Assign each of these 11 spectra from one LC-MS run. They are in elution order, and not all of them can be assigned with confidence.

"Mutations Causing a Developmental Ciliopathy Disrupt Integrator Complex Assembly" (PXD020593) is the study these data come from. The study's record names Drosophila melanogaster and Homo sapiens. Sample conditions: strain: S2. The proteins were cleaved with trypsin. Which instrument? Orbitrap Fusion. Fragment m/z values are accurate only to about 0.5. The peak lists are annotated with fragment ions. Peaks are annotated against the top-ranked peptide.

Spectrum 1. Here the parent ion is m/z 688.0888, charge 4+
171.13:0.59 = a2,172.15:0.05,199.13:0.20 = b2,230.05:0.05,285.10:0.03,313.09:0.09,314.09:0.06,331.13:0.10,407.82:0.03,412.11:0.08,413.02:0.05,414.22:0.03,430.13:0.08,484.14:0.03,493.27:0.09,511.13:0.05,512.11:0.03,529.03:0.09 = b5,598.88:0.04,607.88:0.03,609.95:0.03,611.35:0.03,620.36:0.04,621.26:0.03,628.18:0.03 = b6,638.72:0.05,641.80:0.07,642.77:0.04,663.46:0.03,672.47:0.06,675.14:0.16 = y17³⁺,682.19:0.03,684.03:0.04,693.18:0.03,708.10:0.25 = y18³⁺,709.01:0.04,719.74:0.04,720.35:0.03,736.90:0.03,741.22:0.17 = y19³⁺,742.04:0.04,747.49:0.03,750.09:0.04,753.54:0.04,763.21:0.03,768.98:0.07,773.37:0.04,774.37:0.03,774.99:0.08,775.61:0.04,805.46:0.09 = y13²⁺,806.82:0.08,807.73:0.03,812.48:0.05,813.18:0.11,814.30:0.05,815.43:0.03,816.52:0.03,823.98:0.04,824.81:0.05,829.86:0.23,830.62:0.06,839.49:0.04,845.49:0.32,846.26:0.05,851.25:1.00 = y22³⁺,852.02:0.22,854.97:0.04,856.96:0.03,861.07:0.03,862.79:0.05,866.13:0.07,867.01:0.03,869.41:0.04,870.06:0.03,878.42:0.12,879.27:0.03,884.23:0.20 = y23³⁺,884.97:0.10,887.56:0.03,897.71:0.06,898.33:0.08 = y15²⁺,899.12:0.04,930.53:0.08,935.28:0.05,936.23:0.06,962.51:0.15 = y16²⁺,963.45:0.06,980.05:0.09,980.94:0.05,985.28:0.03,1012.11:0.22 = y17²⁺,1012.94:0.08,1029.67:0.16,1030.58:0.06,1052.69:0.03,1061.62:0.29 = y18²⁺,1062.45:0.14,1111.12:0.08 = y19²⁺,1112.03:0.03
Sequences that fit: {"VVDNTVVVEGKHEEREDGHGM[+15.9949]IQR": 0.99}
Molecular formula: C113H185N37O41S | Precursor error: +0.4 ppm | From protein: Heat shock protein 27 (Hsp27, P02518) | Taxon: Drosophila melanogaster | Neutral mass: 2748.326 Da | Order not shown by the fragments: D3-T5, G10-K11, H12-R24

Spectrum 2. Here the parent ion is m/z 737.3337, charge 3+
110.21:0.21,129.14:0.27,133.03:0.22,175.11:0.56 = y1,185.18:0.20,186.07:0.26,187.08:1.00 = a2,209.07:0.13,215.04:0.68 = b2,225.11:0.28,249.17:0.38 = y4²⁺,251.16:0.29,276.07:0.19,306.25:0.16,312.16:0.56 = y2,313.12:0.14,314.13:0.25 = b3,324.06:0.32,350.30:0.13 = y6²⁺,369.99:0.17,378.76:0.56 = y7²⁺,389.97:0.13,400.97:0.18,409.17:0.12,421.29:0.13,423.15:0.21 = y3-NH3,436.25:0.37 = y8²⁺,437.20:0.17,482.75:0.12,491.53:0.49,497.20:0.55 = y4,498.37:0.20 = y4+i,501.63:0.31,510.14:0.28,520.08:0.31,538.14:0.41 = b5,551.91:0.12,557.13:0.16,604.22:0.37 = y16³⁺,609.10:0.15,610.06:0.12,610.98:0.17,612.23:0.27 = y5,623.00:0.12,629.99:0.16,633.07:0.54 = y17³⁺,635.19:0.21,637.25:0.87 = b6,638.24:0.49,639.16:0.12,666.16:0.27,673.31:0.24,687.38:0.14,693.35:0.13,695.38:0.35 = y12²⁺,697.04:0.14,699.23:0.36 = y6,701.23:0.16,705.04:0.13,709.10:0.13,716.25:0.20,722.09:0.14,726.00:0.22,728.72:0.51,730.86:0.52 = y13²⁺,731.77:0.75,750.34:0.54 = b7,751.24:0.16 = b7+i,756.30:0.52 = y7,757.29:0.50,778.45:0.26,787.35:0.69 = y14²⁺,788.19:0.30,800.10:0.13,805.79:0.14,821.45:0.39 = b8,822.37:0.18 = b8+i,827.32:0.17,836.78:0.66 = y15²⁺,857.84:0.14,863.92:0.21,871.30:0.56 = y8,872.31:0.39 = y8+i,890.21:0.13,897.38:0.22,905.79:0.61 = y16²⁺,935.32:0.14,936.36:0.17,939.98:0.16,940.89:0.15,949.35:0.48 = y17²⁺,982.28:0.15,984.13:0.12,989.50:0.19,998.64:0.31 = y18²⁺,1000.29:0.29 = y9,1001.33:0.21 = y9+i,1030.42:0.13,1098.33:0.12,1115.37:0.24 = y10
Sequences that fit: {"DVVSHVIANC[+57.0215]DEDGSDGKHR": 0.99}
Molecular formula: C88H140N30O35S | Precursor error: -1.1 ppm | From protein: Integrator complex subunit 2 (IntS2, Q9VX31) | Taxon: Drosophila melanogaster | Neutral mass: 2208.979 Da | Order not shown by the fragments: D1-V2, N9-C10, G17-K18

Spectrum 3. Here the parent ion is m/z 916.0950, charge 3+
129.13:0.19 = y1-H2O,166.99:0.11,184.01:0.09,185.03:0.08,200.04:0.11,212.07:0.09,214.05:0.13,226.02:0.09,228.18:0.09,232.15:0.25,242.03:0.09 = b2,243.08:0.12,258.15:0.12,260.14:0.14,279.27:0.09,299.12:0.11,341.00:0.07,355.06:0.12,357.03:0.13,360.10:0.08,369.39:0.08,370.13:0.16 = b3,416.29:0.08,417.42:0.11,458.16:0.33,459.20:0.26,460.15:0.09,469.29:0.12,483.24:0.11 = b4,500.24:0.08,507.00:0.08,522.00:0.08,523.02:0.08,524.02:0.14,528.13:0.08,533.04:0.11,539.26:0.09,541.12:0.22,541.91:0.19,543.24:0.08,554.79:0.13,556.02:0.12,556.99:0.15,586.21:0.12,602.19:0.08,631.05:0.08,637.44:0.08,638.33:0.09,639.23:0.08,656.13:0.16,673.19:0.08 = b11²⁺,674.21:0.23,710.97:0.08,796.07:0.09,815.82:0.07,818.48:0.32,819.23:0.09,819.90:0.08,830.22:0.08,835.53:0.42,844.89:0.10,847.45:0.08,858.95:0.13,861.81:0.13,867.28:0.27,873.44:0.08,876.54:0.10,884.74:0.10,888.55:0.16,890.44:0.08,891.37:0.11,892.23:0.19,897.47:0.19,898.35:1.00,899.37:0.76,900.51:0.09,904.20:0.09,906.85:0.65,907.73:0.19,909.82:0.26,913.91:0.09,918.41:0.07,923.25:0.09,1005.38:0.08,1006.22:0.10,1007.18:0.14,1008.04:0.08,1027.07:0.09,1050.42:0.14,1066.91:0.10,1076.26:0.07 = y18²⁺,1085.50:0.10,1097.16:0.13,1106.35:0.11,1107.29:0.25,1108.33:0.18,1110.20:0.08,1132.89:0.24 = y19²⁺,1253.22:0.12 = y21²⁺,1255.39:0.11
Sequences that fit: {"IQQLLHIC[+57.0215]SDHYETSSADDEKEK": 0.99}
Molecular formula: C115H180N32O44S | Precursor error: +2.9 ppm | From protein: 26S proteasome non-ATPase regulatory subunit 2 (Rpn1, Q9VW54) | Taxon: Drosophila melanogaster | Neutral mass: 2745.263 Da | Order not shown by the fragments: I1-Q2, H6-H11, Y12-K23

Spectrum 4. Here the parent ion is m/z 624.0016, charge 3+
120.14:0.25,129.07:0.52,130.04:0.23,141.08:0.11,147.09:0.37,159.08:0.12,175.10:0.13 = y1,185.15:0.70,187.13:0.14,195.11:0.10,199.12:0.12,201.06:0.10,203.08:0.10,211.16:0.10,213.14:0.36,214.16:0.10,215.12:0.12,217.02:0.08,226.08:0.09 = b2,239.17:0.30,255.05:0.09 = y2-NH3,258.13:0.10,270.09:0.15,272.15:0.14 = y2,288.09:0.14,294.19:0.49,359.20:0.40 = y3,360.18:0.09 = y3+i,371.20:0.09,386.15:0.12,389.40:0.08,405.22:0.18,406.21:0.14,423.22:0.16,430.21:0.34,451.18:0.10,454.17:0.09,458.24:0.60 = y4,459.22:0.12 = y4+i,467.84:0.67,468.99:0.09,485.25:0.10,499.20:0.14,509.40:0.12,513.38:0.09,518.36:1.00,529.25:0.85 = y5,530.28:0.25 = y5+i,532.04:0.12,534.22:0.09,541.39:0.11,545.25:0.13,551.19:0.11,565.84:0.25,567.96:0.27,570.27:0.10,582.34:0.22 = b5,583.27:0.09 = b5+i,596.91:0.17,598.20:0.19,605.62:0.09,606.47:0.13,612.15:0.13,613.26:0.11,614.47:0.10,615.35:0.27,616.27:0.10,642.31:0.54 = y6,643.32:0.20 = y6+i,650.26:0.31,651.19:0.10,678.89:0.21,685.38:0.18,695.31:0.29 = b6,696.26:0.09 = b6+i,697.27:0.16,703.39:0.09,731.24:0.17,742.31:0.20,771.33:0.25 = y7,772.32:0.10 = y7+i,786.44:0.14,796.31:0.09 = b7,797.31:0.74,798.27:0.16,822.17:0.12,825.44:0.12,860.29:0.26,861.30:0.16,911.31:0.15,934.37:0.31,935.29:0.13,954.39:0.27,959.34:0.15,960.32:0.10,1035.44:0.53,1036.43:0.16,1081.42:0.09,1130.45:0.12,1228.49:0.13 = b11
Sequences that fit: {"KPQEVITDSTEIAVSPR": 0.99}
Molecular formula: C80H136N22O29 | Precursor error: -0.7 ppm | From protein: E3 ubiquitin-protein ligase RING1 (Sce, Q9VB08) | Taxon: Drosophila melanogaster | Neutral mass: 1868.983 Da | Order not shown by the fragments: K1-P2, Q3-V5, D8-T10

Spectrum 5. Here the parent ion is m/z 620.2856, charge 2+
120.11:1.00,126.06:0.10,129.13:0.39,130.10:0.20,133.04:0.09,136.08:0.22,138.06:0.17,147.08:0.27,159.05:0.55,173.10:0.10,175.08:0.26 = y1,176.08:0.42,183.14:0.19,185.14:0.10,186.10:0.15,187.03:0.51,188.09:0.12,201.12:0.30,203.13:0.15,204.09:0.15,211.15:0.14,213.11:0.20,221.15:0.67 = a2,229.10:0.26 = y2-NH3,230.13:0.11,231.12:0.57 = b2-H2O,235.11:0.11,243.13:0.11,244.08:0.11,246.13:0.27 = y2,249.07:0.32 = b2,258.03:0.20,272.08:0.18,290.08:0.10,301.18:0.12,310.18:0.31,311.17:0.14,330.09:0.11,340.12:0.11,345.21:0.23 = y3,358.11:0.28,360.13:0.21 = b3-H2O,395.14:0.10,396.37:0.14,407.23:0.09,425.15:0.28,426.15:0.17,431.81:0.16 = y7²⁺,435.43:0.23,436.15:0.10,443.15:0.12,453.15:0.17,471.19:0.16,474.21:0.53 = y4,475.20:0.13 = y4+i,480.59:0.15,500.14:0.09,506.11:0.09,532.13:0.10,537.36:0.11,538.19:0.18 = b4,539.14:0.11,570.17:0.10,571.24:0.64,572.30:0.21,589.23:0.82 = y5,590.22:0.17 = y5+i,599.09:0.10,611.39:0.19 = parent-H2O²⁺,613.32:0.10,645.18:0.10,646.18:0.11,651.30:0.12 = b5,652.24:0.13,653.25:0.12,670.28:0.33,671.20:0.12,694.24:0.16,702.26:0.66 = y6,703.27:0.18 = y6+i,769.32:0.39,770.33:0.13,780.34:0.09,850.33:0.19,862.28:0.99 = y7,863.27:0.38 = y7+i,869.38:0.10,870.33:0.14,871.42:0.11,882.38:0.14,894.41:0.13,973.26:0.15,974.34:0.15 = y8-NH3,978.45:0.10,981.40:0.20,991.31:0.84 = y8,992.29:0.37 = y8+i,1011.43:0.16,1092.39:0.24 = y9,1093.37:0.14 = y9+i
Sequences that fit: {"FTEC[+57.0215]LDEVAR": 0.99}
Molecular formula: C52H82N14O19S | Precursor error: -2.8 ppm | Neutral mass: 1238.557 Da | Order not shown by the fragments: none

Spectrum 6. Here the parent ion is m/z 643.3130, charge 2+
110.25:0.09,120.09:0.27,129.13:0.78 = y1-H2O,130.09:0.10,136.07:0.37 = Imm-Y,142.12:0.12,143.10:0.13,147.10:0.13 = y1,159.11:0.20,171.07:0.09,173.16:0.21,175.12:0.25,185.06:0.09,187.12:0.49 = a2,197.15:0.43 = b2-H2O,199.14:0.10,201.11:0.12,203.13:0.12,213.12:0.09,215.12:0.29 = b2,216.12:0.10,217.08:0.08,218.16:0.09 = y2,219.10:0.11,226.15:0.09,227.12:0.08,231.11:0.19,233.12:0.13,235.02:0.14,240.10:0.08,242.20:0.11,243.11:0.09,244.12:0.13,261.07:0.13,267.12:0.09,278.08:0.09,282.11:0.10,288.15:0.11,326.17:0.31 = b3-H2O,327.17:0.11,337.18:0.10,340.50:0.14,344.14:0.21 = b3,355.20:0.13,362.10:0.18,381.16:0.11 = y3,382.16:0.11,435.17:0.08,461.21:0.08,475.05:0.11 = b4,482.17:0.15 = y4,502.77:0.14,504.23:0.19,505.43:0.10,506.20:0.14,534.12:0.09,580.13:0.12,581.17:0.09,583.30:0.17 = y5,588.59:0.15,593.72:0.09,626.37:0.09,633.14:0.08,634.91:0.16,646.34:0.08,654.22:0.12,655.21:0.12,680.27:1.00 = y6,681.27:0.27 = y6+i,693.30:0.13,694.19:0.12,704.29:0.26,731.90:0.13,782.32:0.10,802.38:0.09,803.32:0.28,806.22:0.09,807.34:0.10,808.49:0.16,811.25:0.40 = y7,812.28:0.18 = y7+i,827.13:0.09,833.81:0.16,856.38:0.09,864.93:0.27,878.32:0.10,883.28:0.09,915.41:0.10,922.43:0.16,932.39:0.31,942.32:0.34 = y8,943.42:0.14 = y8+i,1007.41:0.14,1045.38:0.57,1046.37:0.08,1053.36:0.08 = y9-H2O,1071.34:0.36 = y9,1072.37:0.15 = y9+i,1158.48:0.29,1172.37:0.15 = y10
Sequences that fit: {"ITEMMPTTYAK": 0.99}
Molecular formula: C56H92N12O18S2 | Precursor error: +1.6 ppm | From protein: Nuclear cap-binding protein subunit 1 (Cbp80, Q7K4N3) | Taxon: Drosophila melanogaster | Neutral mass: 1284.611 Da | Order not shown by the fragments: none

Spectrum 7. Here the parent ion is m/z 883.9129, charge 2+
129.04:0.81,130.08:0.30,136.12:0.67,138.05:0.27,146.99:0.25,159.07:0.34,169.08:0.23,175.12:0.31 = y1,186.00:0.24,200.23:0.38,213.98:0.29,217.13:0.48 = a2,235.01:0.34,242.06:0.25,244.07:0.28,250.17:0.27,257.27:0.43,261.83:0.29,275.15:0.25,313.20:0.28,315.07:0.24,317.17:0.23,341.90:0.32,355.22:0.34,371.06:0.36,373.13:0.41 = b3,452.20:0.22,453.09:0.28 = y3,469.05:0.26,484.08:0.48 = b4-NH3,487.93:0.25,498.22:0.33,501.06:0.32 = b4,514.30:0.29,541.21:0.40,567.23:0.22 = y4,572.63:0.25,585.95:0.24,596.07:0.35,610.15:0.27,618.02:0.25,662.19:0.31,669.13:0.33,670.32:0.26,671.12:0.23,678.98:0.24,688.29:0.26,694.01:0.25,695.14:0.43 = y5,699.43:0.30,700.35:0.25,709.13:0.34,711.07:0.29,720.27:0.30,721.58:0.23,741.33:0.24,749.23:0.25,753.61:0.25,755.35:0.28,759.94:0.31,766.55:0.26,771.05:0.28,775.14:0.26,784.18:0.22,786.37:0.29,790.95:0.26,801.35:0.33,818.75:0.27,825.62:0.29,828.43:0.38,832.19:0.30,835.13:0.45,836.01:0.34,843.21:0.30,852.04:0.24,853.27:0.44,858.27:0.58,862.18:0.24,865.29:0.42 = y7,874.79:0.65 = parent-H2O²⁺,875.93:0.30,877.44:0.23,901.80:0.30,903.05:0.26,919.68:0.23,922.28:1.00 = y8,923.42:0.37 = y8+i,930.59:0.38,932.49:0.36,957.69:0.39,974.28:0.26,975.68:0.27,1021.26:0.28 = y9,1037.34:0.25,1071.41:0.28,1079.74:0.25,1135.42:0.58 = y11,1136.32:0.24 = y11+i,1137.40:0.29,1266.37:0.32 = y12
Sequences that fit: {"MLQQMGGVGGIQNMM[+15.9949]R": 0.50, "MLQQMGGVGGIQNM[+15.9949]MR": 0.50}
The fragments leave the site open.
From protein: Signal recognition particle 54 kDa protein (Srp54k, Q8T3P8) | Taxon: Drosophila melanogaster | Neutral mass: 1765.811 Da

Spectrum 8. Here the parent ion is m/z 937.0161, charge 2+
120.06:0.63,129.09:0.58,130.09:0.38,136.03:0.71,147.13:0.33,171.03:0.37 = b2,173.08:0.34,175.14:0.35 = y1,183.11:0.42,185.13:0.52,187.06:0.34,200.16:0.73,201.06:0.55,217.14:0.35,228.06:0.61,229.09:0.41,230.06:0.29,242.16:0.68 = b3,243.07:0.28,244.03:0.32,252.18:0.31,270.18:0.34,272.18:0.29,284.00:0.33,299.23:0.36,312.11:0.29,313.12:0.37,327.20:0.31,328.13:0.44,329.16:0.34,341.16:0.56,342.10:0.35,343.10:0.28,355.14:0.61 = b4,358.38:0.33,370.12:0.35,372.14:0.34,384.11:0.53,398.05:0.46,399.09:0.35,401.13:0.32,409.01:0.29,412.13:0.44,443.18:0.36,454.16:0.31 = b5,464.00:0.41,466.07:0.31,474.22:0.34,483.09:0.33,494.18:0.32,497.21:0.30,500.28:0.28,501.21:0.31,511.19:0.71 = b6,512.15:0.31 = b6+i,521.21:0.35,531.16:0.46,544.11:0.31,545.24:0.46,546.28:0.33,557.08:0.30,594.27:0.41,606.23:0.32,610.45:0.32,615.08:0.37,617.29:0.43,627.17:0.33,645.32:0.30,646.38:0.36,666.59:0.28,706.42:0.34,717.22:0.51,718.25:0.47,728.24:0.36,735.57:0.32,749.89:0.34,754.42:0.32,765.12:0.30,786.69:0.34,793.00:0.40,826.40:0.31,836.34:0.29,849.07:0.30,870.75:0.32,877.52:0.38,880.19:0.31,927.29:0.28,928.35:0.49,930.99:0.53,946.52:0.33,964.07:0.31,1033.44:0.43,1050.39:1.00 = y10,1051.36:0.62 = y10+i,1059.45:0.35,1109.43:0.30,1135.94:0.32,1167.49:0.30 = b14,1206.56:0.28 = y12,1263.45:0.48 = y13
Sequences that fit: {"AVAIVGVGGVGSVTADMLTR": 0.90}
Molecular formula: C80H141N23O26S | Precursor error: +2.0 ppm | From protein: Ubiquitin-like modifier-activating enzyme 5 (Uba5, Q9VYY3) | Taxon: Drosophila melanogaster | Neutral mass: 1872.018 Da | Order not shown by the fragments: A1-V2, G9-V10, G11-T14, A15-T19

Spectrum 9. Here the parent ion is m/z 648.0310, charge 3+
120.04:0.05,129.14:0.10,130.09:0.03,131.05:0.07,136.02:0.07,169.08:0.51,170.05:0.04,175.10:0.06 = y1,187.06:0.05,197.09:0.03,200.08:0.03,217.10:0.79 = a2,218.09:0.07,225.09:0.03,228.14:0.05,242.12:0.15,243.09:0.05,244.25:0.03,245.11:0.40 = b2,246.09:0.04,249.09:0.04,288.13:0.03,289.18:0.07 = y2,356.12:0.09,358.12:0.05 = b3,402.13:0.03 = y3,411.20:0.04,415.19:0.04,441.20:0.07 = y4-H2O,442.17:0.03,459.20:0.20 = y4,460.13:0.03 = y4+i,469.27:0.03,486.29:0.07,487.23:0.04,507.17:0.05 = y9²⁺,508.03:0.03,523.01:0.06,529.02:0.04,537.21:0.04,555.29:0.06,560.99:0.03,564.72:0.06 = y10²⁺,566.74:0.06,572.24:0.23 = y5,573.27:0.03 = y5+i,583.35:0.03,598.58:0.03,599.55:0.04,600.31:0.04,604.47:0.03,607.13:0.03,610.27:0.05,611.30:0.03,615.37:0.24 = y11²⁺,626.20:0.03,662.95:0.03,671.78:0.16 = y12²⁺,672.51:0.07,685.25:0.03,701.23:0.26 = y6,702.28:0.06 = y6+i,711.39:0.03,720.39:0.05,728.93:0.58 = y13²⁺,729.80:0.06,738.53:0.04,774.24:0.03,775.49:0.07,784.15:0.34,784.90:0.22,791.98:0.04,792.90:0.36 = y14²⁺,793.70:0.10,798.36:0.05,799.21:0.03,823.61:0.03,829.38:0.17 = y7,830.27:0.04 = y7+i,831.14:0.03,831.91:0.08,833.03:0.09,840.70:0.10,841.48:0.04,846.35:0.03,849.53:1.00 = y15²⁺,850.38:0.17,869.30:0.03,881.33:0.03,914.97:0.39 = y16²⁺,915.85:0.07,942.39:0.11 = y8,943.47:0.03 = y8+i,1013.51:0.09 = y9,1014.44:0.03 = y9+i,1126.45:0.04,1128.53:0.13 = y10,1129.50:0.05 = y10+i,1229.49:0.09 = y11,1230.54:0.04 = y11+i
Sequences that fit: {"IMLQNLTDALKEIGINR": 0.99}
Molecular formula: C84H148N24O26S | Precursor error: -0.3 ppm | From protein: Integrator complex subunit 11 (IntS11, Q9VAH9) | Taxon: Drosophila melanogaster | Neutral mass: 1941.071 Da | Order not shown by the fragments: none

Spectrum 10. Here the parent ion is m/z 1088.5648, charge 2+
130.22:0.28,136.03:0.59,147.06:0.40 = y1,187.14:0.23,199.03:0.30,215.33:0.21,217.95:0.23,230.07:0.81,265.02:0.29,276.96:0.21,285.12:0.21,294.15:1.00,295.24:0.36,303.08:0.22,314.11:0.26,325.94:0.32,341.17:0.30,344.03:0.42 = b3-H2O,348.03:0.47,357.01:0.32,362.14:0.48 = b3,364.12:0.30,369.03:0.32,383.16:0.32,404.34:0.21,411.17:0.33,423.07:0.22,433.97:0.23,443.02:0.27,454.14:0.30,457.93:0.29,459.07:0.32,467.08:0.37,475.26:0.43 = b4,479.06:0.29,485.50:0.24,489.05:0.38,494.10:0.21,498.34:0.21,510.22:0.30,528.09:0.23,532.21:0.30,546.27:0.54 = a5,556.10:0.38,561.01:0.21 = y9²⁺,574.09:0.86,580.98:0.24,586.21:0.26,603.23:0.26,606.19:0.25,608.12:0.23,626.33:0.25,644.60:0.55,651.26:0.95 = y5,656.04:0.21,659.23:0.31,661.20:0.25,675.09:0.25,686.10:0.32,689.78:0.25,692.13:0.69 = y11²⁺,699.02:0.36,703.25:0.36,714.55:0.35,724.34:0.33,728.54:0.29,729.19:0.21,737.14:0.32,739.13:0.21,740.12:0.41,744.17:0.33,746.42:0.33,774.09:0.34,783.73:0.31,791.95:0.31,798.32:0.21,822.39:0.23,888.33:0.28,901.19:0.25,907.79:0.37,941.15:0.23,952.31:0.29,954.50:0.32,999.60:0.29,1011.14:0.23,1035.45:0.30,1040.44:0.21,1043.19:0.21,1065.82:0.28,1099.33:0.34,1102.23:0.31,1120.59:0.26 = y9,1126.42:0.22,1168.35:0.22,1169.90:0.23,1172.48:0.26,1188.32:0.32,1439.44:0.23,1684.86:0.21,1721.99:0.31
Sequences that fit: {"YPTIVYGYVEQVIFDELK": 0.90}
Molecular formula: C105H154N20O30 | Precursor error: +0.5 ppm | From protein: Protein nessun dorma (nesd, Q9VIP0) | Taxon: Drosophila melanogaster | Neutral mass: 2175.115 Da | Order not shown by the fragments: Y1-T3, V5-G7, Y8-V9, E10-I13, F14-L17

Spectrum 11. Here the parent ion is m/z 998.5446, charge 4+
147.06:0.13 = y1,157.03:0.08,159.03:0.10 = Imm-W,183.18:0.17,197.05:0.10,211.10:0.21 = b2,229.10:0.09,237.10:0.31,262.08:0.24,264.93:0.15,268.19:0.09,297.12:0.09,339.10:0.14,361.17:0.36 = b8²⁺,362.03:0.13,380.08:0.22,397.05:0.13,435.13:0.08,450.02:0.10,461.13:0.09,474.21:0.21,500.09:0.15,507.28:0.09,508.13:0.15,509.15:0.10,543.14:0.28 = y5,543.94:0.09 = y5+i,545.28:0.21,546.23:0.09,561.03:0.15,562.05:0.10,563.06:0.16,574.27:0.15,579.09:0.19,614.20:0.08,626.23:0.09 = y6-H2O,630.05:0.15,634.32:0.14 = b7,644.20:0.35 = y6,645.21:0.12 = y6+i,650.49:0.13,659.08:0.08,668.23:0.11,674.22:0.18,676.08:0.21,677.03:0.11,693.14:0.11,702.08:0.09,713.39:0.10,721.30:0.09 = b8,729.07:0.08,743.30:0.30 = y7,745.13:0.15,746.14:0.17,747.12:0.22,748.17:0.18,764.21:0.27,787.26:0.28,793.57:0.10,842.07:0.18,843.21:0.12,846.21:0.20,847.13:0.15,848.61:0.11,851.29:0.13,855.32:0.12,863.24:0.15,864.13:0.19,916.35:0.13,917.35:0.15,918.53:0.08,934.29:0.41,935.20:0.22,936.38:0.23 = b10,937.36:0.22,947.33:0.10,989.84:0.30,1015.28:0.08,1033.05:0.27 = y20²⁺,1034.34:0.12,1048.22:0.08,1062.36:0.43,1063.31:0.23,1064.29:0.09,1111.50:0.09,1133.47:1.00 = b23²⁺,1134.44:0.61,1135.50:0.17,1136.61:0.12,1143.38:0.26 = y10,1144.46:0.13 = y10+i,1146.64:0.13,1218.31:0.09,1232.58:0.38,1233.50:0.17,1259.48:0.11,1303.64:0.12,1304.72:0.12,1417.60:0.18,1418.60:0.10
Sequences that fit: {"IPPVGAVSSQPLIQTDPLIPIGAPVMANADWVVTPADLK": 0.90}
Molecular formula: C183H296N44O53S | Precursor error: -1.2 ppm | From protein: Epidermal growth factor receptor pathway substrate clone 15, isoform A (Eps-15, Q9W111) | Taxon: Drosophila melanogaster | Neutral mass: 3990.149 Da | Order not shown by the fragments: I1-P2, P3-V7, S9-Q10, P11-I19, P20-A23, P24-A29, D30-V32, P35-L38